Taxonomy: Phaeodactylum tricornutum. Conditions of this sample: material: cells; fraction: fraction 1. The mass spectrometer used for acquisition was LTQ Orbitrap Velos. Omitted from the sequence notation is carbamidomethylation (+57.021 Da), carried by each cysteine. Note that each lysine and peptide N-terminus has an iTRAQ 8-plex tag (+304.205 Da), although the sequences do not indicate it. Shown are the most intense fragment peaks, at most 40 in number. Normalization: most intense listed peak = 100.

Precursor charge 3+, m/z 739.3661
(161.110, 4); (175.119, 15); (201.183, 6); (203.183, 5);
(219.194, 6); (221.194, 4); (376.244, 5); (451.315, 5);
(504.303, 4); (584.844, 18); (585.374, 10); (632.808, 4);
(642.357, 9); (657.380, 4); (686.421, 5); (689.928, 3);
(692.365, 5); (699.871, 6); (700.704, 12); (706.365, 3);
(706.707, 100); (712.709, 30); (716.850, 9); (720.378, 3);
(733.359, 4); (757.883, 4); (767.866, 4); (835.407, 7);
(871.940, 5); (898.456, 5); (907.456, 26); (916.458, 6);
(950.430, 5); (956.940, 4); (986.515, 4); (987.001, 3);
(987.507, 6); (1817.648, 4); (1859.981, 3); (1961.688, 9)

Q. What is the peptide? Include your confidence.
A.
- AQTDDDASRVS(+79.97)TPSLLR - 85%
- AQTDDDAS(+79.97)RVSTPSLLR - 10%

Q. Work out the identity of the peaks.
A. 175.119 y1, 376.244 b1, 504.303 b2, 584.844 y11-98(2+), 585.374 y5, 632.808 b9(2+), 642.357 y12-98(2+), 686.421 y6, 699.871 y13-98(2+), 706.707 parent-98(3+), 716.850 b11-98(2+), 720.378 b4, 733.359 parent-18(3+), 835.407 b5, 871.940 y16-98(2+), 950.430 b6

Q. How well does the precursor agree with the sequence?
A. -1.1 ppm, based on a calculated m/z of 739.3669.

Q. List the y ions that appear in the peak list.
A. y1, y5 and y6.

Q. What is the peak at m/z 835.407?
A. Peak m/z 835.407 -> b5: the first 5 residues (AQTDD), charge 1+.